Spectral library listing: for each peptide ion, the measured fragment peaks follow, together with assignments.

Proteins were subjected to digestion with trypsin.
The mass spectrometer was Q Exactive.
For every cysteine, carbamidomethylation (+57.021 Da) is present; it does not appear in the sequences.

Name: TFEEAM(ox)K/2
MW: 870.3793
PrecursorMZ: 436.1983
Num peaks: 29
101.070 12
112.471 7
120.081 46 Imm-F
129.102 12 y1-H2O
130.086 3 y1-NH3
138.055 3
147.113 5 y1
158.097 5
177.103 3
203.119 3
221.129 100 a2
230.150 12 y2-CH4SO
249.123 14 b2
269.286 3
294.148 6 y2
301.188 9 y3-CH4SO
351.207 6
365.185 5 y3
389.877 4
412.221 4
449.306 3
450.127 4
541.262 15
549.533 4
552.403 4
559.275 28 y5-CH4SO
623.267 7 y5
706.338 5 y6-CH4SO
888.908 6
Estimated confidence: near certain

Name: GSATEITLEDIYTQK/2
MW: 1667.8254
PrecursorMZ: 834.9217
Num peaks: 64
129.103 11 y1-H2O
130.086 7 y1-NH3
136.076 11 Imm-Y
145.061 6 b2
145.098 8 internal-AT-CO
147.113 9 y1
155.082 7 internal-AT-H2O
159.077 6 internal-SA
173.093 14 internal-AT
187.145 6 internal-IT-CO
197.129 7 internal-IT-H2O
198.088 16 b3-H2O
201.124 7
203.103 8 internal-TE-CO
213.087 8 internal-TE-H2O
215.140 16 internal-IT
216.098 8 b3
228.135 6
231.098 18 internal-TE
242.114 11
243.135 6 internal-EI
257.161 8 y2-H2O
258.145 13 y2-NH3
275.171 10 y2
281.126 6
284.125 6
288.119 25
299.135 19 b4-H2O
317.146 8 b4
326.172 6 internal-TEI-H2O
344.183 7 internal-TEI
358.161 15 internal-LED
369.178 6
376.220 43 y3
400.183 6
410.168 19
428.179 30 b5-H2O
446.189 12 b5
459.209 24 internal-TLED
489.280 6
521.274 7 y4-H2O
523.253 9
539.284 51 y4
541.261 10 b6-H2O
544.301 7
554.285 12
572.294 14
631.307 26
642.311 7 b7-H2O
652.366 27 y5
735.359 10
767.395 25 y6
878.424 6 y7-H2O
896.438 44 y7
985.478 18
1009.523 44 y8
1092.548 6
1098.552 11
1110.569 100 y9
1223.653 40 y10
1282.682 6
1352.692 16 y11
1486.710 28
1487.723 30
Estimated confidence: near certain

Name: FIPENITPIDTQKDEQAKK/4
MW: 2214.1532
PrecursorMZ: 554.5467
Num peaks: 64
183.150 15 internal-IP-CO
187.109 3
199.108 15 internal-TP
200.140 7 internal-AK
211.145 4 internal-IP
217.082 2 internal-DT
227.103 14 internal-PE
228.135 4 internal-NI
233.165 42 a2
240.135 3
244.094 3 internal-EN
261.160 6 b2
275.208 5 y2
294.182 2
305.129 5
322.155 14
326.172 10 internal-PID
329.183 3 internal-NIT
341.146 41 internal-PEN
346.246 3 y3
350.151 4
357.178 2 internal-ENI
390.650 3
409.210 3
426.235 10 internal-NITP
454.230 18 internal-IPEN
467.587 5 y12^3+
474.307 2 y4
510.259 4
527.284 3
537.267 8
573.306 3 a5
584.273 2 b5-NH3
587.297 3 y10-NH3^2+
596.308 3
601.299 7 b5
603.347 8 y5
683.372 3 internal-PIDTQK
700.363 3 y6-H2O
710.276 3
714.384 5 b6
718.376 16 y6
751.897 2
780.426 3
781.395 2
798.403 5 b7-NH3
809.347 3
846.470 17 y7
850.486 4
895.452 3 b8-NH3
929.475 3 y16^2+
957.506 3 y8-NH3
974.527 2 y8
1044.501 5
1075.574 19 y9
1126.540 10
1190.604 40 y10
1254.633 4
1272.642 2
1303.687 20 y11
1382.732 9 y12-H2O
1400.741 100 y12
1501.783 16 y13
1562.595 8
Estimated confidence: near certain

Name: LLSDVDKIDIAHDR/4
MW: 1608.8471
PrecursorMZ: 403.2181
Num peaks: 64
110.071 45 Imm-H
112.087 6 Imm-R-NH3
115.050 12
116.071 4
120.081 57
129.102 100
130.086 18
136.076 42
141.065 8
147.112 25
157.060 26
157.133 5
158.092 6 y1-NH3
166.061 4
173.128 24 internal-LS-CO
175.071 15 internal-SD-CO
175.118 71 y1
185.164 3
187.107 29 internal-DV-CO
187.144 3
199.180 43 a2
201.123 18 internal-LS
203.065 21 internal-SD
203.102 4
209.090 5
215.102 8 internal-DV
226.118 31
227.175 4 b2
233.164 6
244.128 29 internal-DK
244.164 6
247.107 21
249.623 7 y4^2+
251.150 8
253.093 5 internal-HD
260.197 8
267.108 4
290.145 15 y2
302.134 3 internal-SDV
357.211 5 internal-DKI
363.677 3 y6^2+
417.163 5 internal-SDVD
427.204 54 y3
442.434 5
444.290 3
498.241 41 y4
509.233 5
518.281 3
557.375 14
571.312 3
611.323 51 y5
655.337 19
656.328 3
656.446 9
658.343 3
693.362 4
709.318 4 y6-NH3
726.351 95 y6
773.358 4
839.436 63 y7
967.526 33 y8
1082.551 22 y9
1296.643 6 y11
1496.456 3
Estimated confidence: near certain